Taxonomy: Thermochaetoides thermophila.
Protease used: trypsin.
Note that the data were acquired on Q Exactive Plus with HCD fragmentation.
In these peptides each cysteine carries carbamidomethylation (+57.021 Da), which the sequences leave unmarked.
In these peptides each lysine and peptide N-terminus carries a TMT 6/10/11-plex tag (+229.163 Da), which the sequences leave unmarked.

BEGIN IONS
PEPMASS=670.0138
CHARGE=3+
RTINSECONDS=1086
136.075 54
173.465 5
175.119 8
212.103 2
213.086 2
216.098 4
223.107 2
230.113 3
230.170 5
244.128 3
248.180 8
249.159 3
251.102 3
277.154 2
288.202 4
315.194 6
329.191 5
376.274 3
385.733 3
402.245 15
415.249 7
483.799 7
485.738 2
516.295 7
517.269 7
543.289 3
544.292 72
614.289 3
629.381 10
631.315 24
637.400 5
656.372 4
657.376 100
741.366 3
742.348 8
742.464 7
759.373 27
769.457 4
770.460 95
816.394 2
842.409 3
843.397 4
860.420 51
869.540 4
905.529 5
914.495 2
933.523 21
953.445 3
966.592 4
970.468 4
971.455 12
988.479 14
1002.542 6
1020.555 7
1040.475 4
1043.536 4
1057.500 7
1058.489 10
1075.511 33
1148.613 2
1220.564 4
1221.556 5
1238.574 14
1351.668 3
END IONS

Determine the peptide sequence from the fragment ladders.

The precursor m/z of 670.0138 at charge 3+ translates to a neutral mass of 2007.020 Da.

From the C-terminus, the y series, with water plus one proton (19.018) as its origin:
y1 175.119: +156.101 = R
y2 288.202: +113.083 = L/I
y3 402.245: +114.043 = N
y4 517.269: +115.024 = D
y5 631.315: +114.046 = N
y6 759.373: +128.058 = Q
y7 860.420: +101.047 = T
y8 988.479: +128.059 = Q
y9 1075.511: +87.032 = S
y10 1238.574: +163.063 = Y
y11 1351.668: +113.094 = L/I
Remaining mass between the last y ion and MH+: 656.36 = an open gap

b ladder, starting at 1.007 for a proton, read from the N-terminus:
b2 415.249: +414.242 = a gap consistent with A + N, or G + Q, after taking off the terminal +229.16
b3 544.292: +129.043 = E
b4 657.376: +113.084 = L/I
b5 770.460: +113.084 = L/I
b6 933.523: +163.063 = Y
b7 1020.555: +87.032 = S
b8 1148.613: +128.058 = Q

Result: (414.242 Da)ELLYSQTQNDNLR, incomplete where a mass is shown. Mass does not tell L from I, so L stands for either.

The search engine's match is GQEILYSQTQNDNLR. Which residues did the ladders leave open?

414.242: [TMT6plex]-GQ, 414.243 by calculation
Calculated mass 2007.022 Da; observed 2007.020 Da.

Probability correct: 99%
Identified fragments: 136.075 imm(Y) | 175.119 y_1 | 212.103 internal QT-18 | 216.098 internal SQ | 223.107 internal YS-28 | 230.113 internal QT | 230.170 whole tag | 249.159 internal LY-28 | 251.102 internal YS | 277.154 internal LY | 288.202 y_2 | 402.245 y_3 | 415.249 b_2 | 485.738 y_8-18^2 | 516.295 a_3 | 517.269 y_4 | 544.292 b_3 | 614.289 y_5-17 | 629.381 a_4 | 631.315 y_5 | 657.376 b_4 | 741.366 y_6-18 | 742.348 y_6-17 | 742.464 a_5 | 759.373 y_6 | 770.460 b_5 | 842.409 y_7-18 | 843.397 y_7-17 | 860.420 y_7 | 905.529 a_6 | 933.523 b_6 | 970.468 y_8-18 | 971.455 y_8-17 | 988.479 y_8 | 1002.542 b_7-18 | 1020.555 b_7 | 1057.500 y_9-18 | 1058.489 y_9-17 | 1075.511 y_9 | 1148.613 b_8 | 1220.564 y_10-18 | 1221.556 y_10-17 | 1238.574 y_10 | 1351.668 y_11